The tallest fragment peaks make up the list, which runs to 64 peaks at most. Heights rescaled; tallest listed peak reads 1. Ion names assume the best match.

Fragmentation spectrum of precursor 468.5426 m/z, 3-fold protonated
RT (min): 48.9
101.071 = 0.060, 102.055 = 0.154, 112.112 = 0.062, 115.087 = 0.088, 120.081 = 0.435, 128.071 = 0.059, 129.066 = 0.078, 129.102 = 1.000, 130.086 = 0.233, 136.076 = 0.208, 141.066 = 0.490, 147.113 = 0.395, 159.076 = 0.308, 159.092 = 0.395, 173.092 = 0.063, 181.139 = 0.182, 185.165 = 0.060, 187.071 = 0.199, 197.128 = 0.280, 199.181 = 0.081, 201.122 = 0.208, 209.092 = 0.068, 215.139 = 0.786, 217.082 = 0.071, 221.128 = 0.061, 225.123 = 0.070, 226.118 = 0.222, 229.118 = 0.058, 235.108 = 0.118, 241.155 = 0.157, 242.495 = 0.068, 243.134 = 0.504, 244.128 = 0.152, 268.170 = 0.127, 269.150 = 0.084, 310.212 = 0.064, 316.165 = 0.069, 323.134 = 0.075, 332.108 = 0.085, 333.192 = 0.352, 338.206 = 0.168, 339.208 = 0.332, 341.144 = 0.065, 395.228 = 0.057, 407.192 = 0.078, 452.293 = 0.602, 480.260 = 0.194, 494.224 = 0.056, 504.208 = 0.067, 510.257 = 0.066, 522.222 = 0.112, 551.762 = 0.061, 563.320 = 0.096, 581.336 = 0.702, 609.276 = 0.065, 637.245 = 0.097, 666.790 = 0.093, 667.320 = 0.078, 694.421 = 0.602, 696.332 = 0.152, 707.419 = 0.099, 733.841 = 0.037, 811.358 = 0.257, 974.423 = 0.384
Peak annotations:
129.10  y1-18
120.08  imm F
159.09  imm W
147.11  y1
974.42  y7
333.19  y2
159.08  a2
811.36  y6
130.09  y1-17
136.08  imm Y
187.07  b2
480.26  y3
696.33  y5
522.22  internal DDKY
666.79  y10^2+
332.11  internal N[+0.9840]DT
407.19  internal DKY
316.17  y2-17
609.28  y9^2+
551.76  y8^2+
Candidate: ADDKYN[+0.9840]DTFWK (confidence 99%)
PTMs: deamidation on N6 | Calculated monoisotopic mass: 1402.6041 Da | Matched intensity: 40% | Protein match: Endoplasmin (HSP90B1, P14625) | Position in protein: 476-486 | Neutral mass: 1402.606 Da

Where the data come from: Taxonomy: Homo sapiens. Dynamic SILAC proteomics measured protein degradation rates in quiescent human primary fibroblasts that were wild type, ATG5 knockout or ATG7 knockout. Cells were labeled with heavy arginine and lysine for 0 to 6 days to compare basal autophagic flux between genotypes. Sample conditions: strain: HCA2-hTert; material: primary fibroblasts; genotype: ATG7 knockout; treatment: heavy SILAC labeling (13C6 Arg, 13C6 Lys); time: 2 days of labeling; medium: SILAC MEM with 15% dialyzed FBS; setting: confluent quiescent culture. Ions fragmented via HCD.